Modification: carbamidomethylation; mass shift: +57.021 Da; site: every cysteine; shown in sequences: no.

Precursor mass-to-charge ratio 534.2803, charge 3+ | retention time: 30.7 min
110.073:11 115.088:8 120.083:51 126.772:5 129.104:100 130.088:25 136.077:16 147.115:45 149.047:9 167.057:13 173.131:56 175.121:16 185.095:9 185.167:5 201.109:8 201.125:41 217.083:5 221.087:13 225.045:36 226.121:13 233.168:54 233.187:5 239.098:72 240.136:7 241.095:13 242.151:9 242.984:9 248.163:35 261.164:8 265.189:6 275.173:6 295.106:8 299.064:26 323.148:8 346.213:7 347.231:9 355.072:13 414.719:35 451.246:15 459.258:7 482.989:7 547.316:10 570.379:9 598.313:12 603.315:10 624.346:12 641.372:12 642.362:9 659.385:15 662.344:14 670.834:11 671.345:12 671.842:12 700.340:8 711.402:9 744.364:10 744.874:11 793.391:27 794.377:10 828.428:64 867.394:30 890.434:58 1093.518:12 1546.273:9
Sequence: IFKANHPMDAEVTK [secure]
Mods: none
Calculated mass: 1599.8079 Da
Matched intensity: 41%
Backbone bonds with an ion: 9 of 13
From protein: AP-2 complex subunit alpha-1 (AP2A1, O95782)
Species: Homo sapiens
Measured neutral mass: 1599.819 Da
Annotation:
immonium H: 110.073
immonium F: 120.083
y1-H2O: 129.104
y1-NH3: 130.088
y1: 147.115
a2: 233.168
y2: 248.163
b2: 261.164
int ANH: 323.148
y3: 347.231
int KANH: 451.246
y4-NH3: 459.258
y5: 547.316
y6: 662.344
y12 2+: 670.834
b6: 711.402
y13 2+: 744.364
y7: 793.391
y8: 890.434

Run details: Sample origin: Homo sapiens. Proteins were proteolysed with trypsin. Fragmentation mode: HCD.